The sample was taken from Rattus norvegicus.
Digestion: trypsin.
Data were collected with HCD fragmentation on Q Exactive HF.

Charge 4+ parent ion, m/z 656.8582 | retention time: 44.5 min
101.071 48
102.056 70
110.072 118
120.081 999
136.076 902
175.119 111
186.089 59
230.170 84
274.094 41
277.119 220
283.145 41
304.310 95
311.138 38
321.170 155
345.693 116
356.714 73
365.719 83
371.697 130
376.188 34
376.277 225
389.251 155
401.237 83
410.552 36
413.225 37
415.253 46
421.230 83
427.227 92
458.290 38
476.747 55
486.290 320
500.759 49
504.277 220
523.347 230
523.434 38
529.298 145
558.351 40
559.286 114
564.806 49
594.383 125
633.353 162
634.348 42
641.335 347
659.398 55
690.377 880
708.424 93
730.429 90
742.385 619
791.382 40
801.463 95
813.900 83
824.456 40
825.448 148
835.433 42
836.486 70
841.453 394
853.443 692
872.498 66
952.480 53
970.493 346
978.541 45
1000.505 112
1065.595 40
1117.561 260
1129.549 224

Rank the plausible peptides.
(tmt)-TVQTAAANAASTAATSAAQNAFK(tmt) - near certain

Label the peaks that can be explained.
y1 +K(tmt) 376.28; y2 +F 523.35; y3 +A 594.38; y4 +N 708.42; y5 +Q 836.49; y7 +AA 978.54; y8 +S 1065.60; b3 +(tmt)-TVQ 558.35; b4 +T 659.40; b5 +A 730.43; b6 +A 801.46; b7 +A 872.50; imm. Q 101.07; imm. F 120.08; cleaved tag 230.17